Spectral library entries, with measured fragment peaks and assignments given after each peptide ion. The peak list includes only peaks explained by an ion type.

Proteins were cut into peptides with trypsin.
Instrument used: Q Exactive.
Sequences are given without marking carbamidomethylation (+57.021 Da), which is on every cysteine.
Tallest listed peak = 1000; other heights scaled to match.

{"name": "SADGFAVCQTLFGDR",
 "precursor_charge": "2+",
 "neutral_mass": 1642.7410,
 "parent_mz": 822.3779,
 "mass": [120.081, 131.082, 159.078, 175.120, 205.099, 274.104, 276.136, 313.116, 320.127, 331.127, 347.171, 391.163, 450.199, 460.186, 478.193, 494.238, 498.737, 521.240, 531.223, 549.236, 607.325, 648.302, 708.368, 836.428, 978.449, 996.461, 1095.531, 1166.566, 1313.634, 1370.675],
 "ab": [161, 107, 149, 181, 30, 36, 98, 93, 81, 96, 177, 109, 162, 133, 64, 171, 32, 33, 162, 89, 83, 27, 160, 183, 28, 1000, 593, 716, 76, 82],
 "label": ["imm(F)", "a2", "b2", "y1", "int. GF", "b3", "int. GFA", "b4-18", "int. DGF", "b4", "y3", "int. ADGF", "a5", "b5-18", "b5", "y4", "y8^2+", "a6", "b6-18", "b6", "y5", "b7", "y6", "y7", "y8-18", "y8", "y9", "y10", "y11", "y12"]}
Match confidence: high, 99%